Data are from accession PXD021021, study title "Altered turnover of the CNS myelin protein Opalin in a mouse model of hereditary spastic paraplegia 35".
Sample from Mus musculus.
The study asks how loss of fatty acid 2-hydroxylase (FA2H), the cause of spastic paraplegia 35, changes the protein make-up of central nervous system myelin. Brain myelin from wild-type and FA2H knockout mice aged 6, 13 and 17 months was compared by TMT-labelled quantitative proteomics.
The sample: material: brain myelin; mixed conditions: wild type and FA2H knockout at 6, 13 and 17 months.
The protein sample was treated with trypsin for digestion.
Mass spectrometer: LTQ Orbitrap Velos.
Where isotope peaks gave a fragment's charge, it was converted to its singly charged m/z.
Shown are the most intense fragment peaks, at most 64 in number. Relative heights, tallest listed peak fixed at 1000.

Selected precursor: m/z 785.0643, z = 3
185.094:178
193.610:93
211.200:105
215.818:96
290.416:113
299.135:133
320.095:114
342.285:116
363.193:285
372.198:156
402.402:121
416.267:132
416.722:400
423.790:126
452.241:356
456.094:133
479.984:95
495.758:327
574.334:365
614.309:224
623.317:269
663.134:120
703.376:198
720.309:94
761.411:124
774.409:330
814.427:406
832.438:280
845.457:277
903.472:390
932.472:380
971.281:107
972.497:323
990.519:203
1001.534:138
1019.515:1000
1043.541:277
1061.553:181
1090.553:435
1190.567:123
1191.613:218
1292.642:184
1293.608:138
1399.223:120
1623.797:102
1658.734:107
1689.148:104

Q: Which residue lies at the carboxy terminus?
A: Arginine (R)

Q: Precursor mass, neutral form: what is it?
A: A neutral mass of 2352.171 Da follows from (m/z − 1.00728) × 3.

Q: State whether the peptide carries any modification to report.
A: Yes. Present: a TMT 6/10/11-plex tag on the N-terminus.

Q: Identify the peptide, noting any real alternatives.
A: [+229.1629]-QGSATSAASATTASSAAEGTLQR
ID confidence: 99%

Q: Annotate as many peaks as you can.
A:
416.267 y3
574.334 y5
703.376 y6
761.411 b6
774.409 y7
814.427 b7-H2O
832.438 b7
845.457 y8
903.472 b8
932.472 y9
972.497 b9-H2O
990.519 b9
1019.515 y10
1043.541 b10-H2O
1061.553 b10
1090.553 y11
1191.613 y12
1292.642 y13

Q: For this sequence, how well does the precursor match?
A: The theoretical value, m/z 785.0646, yields a relative error of -0.4 ppm.

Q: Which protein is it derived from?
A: Dual specificity protein phosphatase 15 (Dusp15, Q8R4V2), residues 177 to 199.

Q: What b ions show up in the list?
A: b6, b7, b8, b9 and b10.